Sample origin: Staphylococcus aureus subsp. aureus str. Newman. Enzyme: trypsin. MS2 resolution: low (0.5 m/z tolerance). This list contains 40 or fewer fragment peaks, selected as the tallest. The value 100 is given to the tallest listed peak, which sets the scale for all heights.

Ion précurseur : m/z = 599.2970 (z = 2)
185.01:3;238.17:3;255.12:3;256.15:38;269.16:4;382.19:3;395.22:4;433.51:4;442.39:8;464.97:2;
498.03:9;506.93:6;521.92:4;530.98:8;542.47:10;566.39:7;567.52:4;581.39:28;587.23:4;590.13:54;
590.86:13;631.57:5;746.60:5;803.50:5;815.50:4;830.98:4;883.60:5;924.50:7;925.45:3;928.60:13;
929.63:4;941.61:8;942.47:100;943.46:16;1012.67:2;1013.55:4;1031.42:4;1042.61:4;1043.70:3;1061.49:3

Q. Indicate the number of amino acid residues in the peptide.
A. 10 residues.

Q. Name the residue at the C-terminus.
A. R, that is, arginine.

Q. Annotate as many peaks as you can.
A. 185.01 [y1+]; 256.15 [y2+]; 746.60 [y6+]; 803.50 [y7+]; 1031.42 [y9+]; 395.22 [b3+]; 566.39 [b5+]; 942.47 [b8+]; 924.50 [b8-H2O+]; 590.13 [precursor-H2O++]; 943.46 [b8+ isotope]

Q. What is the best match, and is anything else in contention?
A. R(+10)VEGNNFDAR(+10)
Assignment confidence: very high, 99%

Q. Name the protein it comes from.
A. Protein translocase subunit SecA 1 (secA1, A6QF62), residues 590 to 599.

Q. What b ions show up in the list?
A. b3, b5 and b8.